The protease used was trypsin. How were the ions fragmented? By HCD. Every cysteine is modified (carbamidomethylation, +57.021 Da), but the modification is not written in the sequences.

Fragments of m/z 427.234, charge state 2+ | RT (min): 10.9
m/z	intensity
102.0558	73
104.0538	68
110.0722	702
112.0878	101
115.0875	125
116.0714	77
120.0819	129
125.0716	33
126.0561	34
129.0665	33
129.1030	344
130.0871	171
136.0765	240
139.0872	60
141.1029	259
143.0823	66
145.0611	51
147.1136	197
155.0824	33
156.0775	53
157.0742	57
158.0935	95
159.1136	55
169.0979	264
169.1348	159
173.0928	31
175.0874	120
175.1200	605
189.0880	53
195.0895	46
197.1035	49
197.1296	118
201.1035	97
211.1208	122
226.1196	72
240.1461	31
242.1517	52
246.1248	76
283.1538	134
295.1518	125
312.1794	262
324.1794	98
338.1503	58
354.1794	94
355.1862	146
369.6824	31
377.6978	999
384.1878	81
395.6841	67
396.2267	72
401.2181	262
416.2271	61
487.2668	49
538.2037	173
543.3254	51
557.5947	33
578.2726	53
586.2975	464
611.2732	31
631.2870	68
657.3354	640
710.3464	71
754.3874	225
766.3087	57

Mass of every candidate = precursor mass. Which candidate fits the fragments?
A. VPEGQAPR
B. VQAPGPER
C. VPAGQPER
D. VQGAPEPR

Pick C, VPAGQPER.

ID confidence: 99%
Identified fragments:
- 102.0558: immonium E
- 112.0878: immonium R-17
- 158.0935: y1-17
- 169.1348: a2
- 175.1200: y1
- 197.1296: b2
- 226.1196: int. PAG
- 354.1794: int. PAGQ
- 377.6978: y7^2
- 384.1878: y3-17
- 401.2181: y3
- 586.2975: y5
- 657.3354: y6
- 754.3874: y7